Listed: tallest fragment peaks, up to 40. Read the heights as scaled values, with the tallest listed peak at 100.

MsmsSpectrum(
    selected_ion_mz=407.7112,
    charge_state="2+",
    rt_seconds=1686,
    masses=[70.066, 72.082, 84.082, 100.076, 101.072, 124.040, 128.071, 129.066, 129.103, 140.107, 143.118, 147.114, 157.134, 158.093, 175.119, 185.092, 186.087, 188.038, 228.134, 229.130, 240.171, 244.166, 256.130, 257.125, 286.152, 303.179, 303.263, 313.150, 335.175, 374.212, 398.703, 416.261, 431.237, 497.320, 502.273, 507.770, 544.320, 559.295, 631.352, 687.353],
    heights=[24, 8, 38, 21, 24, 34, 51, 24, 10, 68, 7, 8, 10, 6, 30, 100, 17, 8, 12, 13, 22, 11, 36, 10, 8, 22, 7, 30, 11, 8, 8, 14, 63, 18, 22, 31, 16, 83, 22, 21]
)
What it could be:
1. QPSQAQR (0.95)
Modified residues: none
Calculated monoisotopic mass: 813.4093 Da
Error: -1.8 ppm
Bond coverage: 4 of 6
Organism: Homo sapiens
Neutral mass: 813.408 Da
Assigned peaks: 313.150 = b3, 175.119 = y1, 70.066 = P immonium, 101.072 = a1, 502.273 = y4, 303.179 = y2, 335.175 = y6-NH3++, 374.212 = y3, 398.703 = parent-H2O++, 286.152 = y2-NH3, 158.093 = y1-NH3

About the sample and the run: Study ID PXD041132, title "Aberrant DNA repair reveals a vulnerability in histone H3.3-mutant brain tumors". Organism of origin: Homo sapiens. Protein cleavage by trypsin. Which instrument and fragmentation? Q Exactive HF and HCD.